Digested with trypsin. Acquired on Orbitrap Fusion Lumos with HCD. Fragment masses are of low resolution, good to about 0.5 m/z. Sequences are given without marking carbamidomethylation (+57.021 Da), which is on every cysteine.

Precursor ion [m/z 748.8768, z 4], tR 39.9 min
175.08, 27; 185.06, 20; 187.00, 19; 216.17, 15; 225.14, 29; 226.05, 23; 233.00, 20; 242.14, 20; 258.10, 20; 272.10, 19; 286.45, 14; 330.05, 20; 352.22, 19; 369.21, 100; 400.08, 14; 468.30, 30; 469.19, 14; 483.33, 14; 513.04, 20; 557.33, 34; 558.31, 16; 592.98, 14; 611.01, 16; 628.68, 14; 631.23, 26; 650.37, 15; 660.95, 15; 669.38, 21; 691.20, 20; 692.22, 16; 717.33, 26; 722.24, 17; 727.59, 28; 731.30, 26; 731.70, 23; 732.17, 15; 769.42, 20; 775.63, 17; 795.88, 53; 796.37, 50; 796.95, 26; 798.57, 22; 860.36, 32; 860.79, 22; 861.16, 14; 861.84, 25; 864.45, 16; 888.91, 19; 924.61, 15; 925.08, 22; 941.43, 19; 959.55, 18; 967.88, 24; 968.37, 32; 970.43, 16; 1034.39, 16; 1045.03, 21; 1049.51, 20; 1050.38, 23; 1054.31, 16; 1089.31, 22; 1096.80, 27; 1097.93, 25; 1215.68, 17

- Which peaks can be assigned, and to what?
  175.08: y1 +R, 272.10: y2 +P, 369.21: y3 +P, 468.30: y4 +V, 1034.39: y10, 731.30: y14^2, 795.88: y15^2 +E, 860.36: y16^2 +E, 924.61: y17^2 +Q, 968.37: y18^2 +S, 1049.51: y19^2 +Y, 242.14: b2 +LK, 483.33: b4 +QL, 669.38: b6 +SV, 798.57: b7 +E, 225.14: b2-NH3, 352.22: b3-H2O or y3-NH3, 631.23: y5 or y12^2

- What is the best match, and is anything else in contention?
  * LKQLSVEPYSQEEAERAAGMGSYVPPR [0.99]

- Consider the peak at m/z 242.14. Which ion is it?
  The signal at m/z 242.14 corresponds to b2, namely the first 2 residues (LK), charge 1+.

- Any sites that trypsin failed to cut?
  The count is 2, after K2 and R16.

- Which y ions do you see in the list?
  y1, y2, y3, y4, y10, y14, y15, y16, y17, y18 and y19.

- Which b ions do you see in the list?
  b2, b4, b6 and b7.